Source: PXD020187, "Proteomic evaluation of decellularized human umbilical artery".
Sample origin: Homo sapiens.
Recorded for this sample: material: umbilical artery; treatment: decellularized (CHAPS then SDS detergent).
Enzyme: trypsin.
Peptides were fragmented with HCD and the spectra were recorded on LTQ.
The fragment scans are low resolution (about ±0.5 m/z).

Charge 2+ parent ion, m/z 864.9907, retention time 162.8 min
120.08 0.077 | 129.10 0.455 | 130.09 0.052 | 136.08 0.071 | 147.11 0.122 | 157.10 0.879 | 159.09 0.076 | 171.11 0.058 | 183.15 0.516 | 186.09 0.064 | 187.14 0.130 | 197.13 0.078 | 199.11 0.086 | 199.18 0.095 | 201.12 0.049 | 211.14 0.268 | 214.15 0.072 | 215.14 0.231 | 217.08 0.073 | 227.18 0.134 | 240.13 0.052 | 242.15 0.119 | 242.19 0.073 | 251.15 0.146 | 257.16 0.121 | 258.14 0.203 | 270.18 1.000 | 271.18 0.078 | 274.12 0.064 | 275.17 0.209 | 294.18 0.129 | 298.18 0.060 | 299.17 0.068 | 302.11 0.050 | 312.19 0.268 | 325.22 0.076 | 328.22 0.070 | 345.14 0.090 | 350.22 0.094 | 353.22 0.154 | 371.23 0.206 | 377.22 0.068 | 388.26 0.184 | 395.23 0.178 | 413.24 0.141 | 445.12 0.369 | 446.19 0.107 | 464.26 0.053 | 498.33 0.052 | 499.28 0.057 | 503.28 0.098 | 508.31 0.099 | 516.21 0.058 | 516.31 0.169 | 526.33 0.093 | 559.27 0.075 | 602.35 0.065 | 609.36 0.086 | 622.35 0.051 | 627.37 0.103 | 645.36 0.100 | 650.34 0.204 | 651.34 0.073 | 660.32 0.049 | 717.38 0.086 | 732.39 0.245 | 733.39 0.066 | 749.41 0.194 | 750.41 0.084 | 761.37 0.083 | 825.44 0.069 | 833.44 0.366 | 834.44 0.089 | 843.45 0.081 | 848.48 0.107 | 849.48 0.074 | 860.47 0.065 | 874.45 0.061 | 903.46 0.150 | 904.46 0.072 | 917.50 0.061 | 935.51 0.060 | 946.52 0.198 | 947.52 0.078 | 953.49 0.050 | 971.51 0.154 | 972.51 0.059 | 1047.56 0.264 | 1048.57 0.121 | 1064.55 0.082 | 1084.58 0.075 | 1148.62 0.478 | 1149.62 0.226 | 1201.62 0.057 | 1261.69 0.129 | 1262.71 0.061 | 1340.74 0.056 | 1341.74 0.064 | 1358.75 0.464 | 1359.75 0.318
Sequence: AVELLRKC[Carbamidomethyl]LEELQK
How sure: favoured
Not ruled out: EVVVAESELQKELKK (outside chance)
The evidence is split between these peptides.
Observed mass: 1727.967 Da
Fragment annotation (best match):
mz,ion
129.10,y1-H2O
147.11,y1
171.11,b2
257.16,y2-H2O
258.14,y2-NH3
275.17,y2
371.23,y3-NH3
388.26,y3
395.23,b4-H2O
413.24,b4
498.33,a5
499.28,y4-H2O
508.31,b5-H2O
526.33,b5
602.35,y9++
953.49,b8-NH3
1047.56,y8
1048.57,y8 M+1
1341.74,b11